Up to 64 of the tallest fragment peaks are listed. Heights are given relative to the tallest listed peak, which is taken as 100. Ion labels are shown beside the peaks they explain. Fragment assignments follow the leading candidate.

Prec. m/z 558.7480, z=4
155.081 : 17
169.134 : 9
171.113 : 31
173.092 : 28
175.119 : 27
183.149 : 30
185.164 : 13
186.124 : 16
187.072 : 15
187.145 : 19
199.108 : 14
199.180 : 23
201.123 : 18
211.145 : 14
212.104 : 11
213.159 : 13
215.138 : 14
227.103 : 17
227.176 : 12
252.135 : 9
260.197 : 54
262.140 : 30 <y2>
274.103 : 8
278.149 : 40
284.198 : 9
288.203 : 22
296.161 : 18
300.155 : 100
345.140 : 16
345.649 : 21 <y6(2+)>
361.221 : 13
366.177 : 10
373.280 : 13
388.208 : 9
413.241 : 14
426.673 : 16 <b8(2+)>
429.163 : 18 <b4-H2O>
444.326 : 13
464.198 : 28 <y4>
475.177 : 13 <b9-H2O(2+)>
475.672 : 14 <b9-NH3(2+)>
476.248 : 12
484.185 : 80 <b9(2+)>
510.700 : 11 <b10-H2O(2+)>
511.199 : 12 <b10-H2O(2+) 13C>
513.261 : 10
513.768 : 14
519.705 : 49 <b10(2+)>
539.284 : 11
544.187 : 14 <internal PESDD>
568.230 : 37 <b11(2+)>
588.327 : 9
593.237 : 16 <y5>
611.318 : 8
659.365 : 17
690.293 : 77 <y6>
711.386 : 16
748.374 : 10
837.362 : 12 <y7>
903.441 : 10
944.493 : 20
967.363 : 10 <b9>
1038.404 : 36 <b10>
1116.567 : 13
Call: DHHGFSGNDAPIFFPESDDK 90%
Mods: none
Chemical formula: C99H134N26O34
Error: +3.3 ppm
Intensity explained: 37%
Backbone bonds with an ion: 9 of 19
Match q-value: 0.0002
Protein match: alpha-glucosidase (atgp-1, Q9XVU3)
Precursor neutral mass: 2230.963 Da
Stretches of unproven order: D1-N8, I12-F13, S17-D18, D19-K20

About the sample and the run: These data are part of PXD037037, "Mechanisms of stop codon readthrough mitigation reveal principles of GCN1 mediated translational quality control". Organisms in this study: Caenorhabditis elegans and Homo sapiens. The digestion used trypsin. Instrument used: Q Exactive HF. Fragmentation used: HCD.